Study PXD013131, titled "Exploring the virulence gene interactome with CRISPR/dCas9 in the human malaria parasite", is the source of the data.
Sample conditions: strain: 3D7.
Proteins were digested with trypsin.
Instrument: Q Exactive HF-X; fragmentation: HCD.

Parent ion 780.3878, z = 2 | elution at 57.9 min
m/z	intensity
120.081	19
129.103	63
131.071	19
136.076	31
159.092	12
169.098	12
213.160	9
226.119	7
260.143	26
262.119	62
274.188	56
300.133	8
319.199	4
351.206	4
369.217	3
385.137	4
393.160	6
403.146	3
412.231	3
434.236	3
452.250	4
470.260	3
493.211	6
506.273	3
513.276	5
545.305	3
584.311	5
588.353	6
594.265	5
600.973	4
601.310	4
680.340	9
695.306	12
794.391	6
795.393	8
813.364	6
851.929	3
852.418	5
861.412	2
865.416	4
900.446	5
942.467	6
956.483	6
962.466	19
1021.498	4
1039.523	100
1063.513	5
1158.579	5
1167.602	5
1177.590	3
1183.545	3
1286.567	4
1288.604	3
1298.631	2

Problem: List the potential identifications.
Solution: FNMKPFSYGVDVR, probability 0.99

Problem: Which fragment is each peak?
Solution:
120.081,Imm-F
136.076,Imm-Y
260.143,internal-MK
262.119,b2
274.188,y2
393.160,b3
545.305,y5
584.311,y10^2+
795.393,y7
942.467,y8
1039.523,y9

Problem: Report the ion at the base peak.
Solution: You are looking at y9 at m/z 1039.523, which corresponds to the last 9 residues (PFSYGVDVR), charge 1+.

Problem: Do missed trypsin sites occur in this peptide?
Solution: Count: 0.

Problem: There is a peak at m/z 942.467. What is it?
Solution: m/z 942.467, ion y8, the last 8 residues (FSYGVDVR), charge 1+.